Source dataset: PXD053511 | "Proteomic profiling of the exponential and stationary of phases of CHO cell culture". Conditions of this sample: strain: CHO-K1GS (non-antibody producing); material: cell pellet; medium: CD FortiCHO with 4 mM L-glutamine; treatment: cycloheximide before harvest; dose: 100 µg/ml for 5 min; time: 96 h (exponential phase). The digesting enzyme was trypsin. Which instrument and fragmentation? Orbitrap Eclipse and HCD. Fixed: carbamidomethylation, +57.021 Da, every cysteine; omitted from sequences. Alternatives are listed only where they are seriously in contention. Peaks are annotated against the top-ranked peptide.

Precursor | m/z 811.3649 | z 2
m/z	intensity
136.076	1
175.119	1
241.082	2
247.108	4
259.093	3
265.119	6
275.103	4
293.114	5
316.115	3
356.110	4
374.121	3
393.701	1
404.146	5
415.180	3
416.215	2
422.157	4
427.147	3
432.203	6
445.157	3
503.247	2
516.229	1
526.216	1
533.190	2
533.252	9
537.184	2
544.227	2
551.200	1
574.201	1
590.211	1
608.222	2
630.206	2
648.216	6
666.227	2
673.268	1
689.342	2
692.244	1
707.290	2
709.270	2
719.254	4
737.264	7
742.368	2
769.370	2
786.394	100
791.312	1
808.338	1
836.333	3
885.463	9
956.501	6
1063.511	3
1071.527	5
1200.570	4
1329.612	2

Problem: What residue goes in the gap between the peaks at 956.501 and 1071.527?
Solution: A difference of 115.026 is observed; it matches aspartate (D), residue mass 115.027.

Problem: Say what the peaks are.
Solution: 786.39 is y7, 885.46 is y8, 533.25 is y4, 737.26 is b6, 432.20 is y3, 648.22 is b5-H2O, 265.12 is a2, 956.50 is y9, 1071.53 is y10, 404.15 is b3-H2O, 293.11 is b2, 422.16 is b3, 1200.57 is y11, 275.10 is b2-H2O, 719.25 is b6-H2O, 356.11 is EED-H2O internal, 415.18 is y3-NH3, 259.09 is EE internal, 316.12 is EDA internal, 374.12 is EED internal, 445.16 is EEDA internal, 836.33 is b7, 689.34 is y6, 241.08 is EE-H2O internal, 1329.61 is y12, 769.37 is y7-NH3, 666.23 is b5, 537.18 is YEED internal, 533.19 is b4-H2O, 709.27 is a6, 175.12 is y1, 136.08 is imm(Y), 393.70 is y7(2+), 551.20 is b4, 516.23 is y4-NH3, 808.34 is a7

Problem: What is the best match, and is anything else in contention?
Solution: EYEEDAVPGVTPCR (prob. 0.99)

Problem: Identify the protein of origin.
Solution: Solute carrier family 26 member 6-like protein (H671_4g13293, A0A061I4F6), residues 1108 to 1121; number of other genes with the same peptide: 2.

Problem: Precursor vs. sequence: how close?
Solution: Error +3.9 ppm vs. calculated m/z 811.3618.

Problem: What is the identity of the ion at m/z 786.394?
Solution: m/z: 786.394 | Ion: y7 | Description: the last 7 residues (PGVTPCR), charge 1+

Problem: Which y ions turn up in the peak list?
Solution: y1, y3, y4, y6, y7, y8, y9, y10, y11 and y12.